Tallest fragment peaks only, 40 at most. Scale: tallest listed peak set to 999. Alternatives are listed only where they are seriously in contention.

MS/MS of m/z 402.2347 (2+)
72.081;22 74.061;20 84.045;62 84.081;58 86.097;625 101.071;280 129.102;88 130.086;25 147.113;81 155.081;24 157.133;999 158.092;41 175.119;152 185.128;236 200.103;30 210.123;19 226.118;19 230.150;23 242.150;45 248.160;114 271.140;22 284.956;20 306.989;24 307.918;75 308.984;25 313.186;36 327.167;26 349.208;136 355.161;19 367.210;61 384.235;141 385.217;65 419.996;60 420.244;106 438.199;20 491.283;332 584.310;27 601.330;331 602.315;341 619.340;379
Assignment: ALQAATTK (99%)
Molecular formula: C34H62N10O12 | Monoisotopic mass: 802.4549 Da | Precursor error: -0.0 ppm | Matched intensity: 84% | Bond coverage: 6 of 7 | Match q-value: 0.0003 | Protein match: Tetratricopeptide repeat protein (BKM63_04500, A0A1J7BXW9) | Protein positions: 705-712 | Organism: Flavobacterium johnsoniae | Measured neutral mass: 802.455 Da | Order not fixed by the main ion series: A1-L2
Peaks accounted for:
74.061,T immonium
84.045,Q-NH3 immonium
84.081,K-NH3 immonium
86.097,L/I immonium
101.071,Q immonium
129.102,y1-H2O
130.086,y1-NH3
147.113,y1
157.133,a2
185.128,b2
200.103,internal QA
230.150,y2-H2O
242.150,internal LQ
248.160,y2
271.140,internal QAA
313.186,b3
349.208,y3
420.244,y4
491.283,y5
601.330,y6-H2O
602.315,y6-NH3
619.340,y6

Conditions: The material is from Flavobacterium johnsoniae. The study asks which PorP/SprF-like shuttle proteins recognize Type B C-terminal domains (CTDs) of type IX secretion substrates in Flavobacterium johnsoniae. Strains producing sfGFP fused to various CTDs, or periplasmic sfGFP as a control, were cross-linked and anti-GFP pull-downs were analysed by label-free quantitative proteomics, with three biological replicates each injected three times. Sample details: strain: CJ1827 (streptomycin-resistant derivative of ATCC 17061); material: cell lysate; medium: Casitone Yeast Extract (CYE); extract: anti-GFP co-immunoprecipitation after DSSO cross-linking. Digestion protease: trypsin. Analysis was carried out on Q Exactive Plus. Fragment peaks have been charge-reduced to 1+ wherever their charge could be determined.